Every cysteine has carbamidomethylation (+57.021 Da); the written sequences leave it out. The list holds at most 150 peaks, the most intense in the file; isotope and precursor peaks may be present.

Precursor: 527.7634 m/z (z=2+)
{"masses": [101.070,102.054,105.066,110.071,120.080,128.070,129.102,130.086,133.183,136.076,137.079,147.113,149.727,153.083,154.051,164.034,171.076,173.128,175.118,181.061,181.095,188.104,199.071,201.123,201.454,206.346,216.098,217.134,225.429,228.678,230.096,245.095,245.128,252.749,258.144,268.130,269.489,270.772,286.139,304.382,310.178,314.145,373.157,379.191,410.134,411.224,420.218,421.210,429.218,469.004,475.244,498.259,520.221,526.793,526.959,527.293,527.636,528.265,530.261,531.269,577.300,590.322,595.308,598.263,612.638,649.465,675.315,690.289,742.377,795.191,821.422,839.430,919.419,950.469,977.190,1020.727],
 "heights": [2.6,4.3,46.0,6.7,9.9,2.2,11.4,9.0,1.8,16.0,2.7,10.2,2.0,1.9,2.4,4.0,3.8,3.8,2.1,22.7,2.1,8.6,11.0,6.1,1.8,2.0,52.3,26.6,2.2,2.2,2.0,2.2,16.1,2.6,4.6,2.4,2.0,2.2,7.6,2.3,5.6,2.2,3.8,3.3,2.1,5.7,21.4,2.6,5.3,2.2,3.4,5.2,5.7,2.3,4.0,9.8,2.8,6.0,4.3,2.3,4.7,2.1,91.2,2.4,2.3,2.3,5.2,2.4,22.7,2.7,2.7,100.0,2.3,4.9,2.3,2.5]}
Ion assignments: 101.07 = imm. Q; 120.08 = imm. F; 129.10 = y1-H2O; 130.09 = y1-NH3; 136.08 = imm. Y; 137.08 = imm. Y iso1; 147.11 = y1; 188.10 = a2; 199.07 = b2-NH3; 216.10 = b2; 217.13 = int PF-CO; 245.13 = int PF; 268.13 = int PST-H2O; 286.14 = int PST; 310.18 = y2; 411.22 = y3; 420.22 = y7²⁺; 475.24 = y8-H2O²⁺; 498.26 = y4; 530.26 = int PFPST; 531.27 = int PFPST iso1; 577.30 = y5-H2O; 595.31 = y5; 742.38 = y6; 821.42 = y7-H2O; 839.43 = y7; 950.47 = y8-NH3
Candidate sequences:
1. SQPFPSTYK	0.99
Mods: none
Chemical formula: C49H71N11O15
Error: -0.8 ppm
Cleavages seen: 7 of 8
From protein: Galactocerebrosidase (GALC, P54803)
Taxon: Homo sapiens
Observed mass: 1053.512 Da

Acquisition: Sample: Homo sapiens. Proteins were subjected to digestion with trypsin. Which fragmentation method? HCD.